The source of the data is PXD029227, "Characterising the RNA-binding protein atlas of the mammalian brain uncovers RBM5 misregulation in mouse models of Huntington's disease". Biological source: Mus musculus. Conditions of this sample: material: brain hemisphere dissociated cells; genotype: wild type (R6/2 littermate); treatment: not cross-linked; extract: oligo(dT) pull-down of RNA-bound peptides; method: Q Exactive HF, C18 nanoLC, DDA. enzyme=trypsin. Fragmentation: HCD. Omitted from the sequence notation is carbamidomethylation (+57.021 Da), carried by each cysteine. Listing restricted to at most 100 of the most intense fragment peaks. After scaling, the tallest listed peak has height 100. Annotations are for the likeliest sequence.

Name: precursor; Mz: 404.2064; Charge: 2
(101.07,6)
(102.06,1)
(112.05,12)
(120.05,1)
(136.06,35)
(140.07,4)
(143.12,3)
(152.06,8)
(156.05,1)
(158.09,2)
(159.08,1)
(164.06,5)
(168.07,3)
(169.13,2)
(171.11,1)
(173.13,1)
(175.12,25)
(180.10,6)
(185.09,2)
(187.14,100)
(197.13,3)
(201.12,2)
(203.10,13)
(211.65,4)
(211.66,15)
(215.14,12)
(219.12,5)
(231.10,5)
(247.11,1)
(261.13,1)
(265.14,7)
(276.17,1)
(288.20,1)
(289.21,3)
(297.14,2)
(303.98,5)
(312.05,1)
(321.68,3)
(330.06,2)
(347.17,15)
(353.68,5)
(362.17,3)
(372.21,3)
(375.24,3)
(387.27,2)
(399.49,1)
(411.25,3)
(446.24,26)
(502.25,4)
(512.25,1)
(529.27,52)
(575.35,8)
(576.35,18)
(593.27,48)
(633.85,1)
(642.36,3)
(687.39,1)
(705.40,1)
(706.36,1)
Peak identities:
175.12,y1
347.17,y3
446.24,y4
593.27,y5
297.14,y5 2+
706.36,y6
353.68,y6 2+
215.14,b2
362.17,b3
158.09,y1-NH3
529.27,y5-CH4SO
265.14,y5-CH4SO 2+
642.36,y6-CH4SO
321.68,y6-CH4SO 2+
197.13,b2-H2O
187.14,a2
372.21,precursor-CH4SO 2+
219.12,int. M(ox)V-CO
247.11,int. M(ox)V
261.13,int. LM(ox)
Rank 1: TLM(ox)VGDR
Conf.: almost certain, 99%
Also possible: none in contention
Error: +3.2 ppm
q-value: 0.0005
Measured neutral mass: 806.398 Da
Residues the ladder does not order: G5-D6